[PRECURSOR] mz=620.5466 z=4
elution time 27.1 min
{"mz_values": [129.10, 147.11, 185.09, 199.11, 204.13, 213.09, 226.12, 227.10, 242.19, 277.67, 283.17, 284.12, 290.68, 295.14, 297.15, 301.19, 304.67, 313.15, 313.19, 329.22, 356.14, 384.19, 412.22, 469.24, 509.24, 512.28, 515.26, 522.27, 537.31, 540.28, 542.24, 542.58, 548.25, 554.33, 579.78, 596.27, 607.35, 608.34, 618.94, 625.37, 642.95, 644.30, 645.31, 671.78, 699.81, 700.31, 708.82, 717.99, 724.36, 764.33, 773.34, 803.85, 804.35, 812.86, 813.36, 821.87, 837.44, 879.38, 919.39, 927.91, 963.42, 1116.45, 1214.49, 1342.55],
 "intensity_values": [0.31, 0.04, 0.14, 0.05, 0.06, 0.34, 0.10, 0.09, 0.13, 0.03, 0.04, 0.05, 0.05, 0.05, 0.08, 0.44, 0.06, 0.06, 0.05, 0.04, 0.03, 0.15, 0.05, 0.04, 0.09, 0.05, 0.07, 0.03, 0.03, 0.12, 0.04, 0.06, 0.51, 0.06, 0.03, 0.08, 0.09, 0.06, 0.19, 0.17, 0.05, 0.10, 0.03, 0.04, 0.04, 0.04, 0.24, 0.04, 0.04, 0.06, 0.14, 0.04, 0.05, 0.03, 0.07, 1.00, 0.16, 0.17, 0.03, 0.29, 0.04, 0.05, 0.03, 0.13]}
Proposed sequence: LKSPQAPDPEEEENRDSQQPGK (confidence 0.99)
Chemical formula: C102H163N31O41
Mass error: -2.0 ppm
Bonds covered: 14 of 21
Residues whose order the peaks leave open: L1-K2, P4-Q5, N14-Q19
Assignments:
821.87,y14 2+
548.25,y14 3+
301.19,y3
213.09,PD internal
129.10,y1-H2O
927.91,y16 2+
708.82,y12 2+
618.94,y16 3+
879.38,y15 2+
625.37,b6
837.44,b8
384.19,SPQA internal
773.34,y13 2+
185.09,SP internal
242.19,b2
540.28,y5-NH3
226.12,PQ internal
644.30,y11 2+
509.24,PQAPD internal
227.10,PE internal
607.35,b6-H2O
297.15,PQA internal
813.36,y14-NH3 2+
515.26,y9 2+
304.67,b6-NH3 2+
554.33,b5
204.13,y2
764.33,y13-H2O 2+
608.34,b6-NH3
313.15,SPQ internal
284.12,APD internal
313.19,b6 2+
295.14,SPQ-H2O internal
412.22,y4-NH3
199.11,PE-CO internal
283.17,y3-H2O
147.11,y1
329.22,b3
700.31,y12-H2O 2+ 13C
963.42,y17 2+
699.81,y12-H2O 2+
356.14,PEE internal
537.31,b5-NH3
919.39,y16-NH3 2+
812.86,y14-H2O 2+
277.67,b5 2+
579.78,y10 2+

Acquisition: Sample from Homo sapiens. Protease for the digest: trypsin. Fragmentation was carried out by HCD.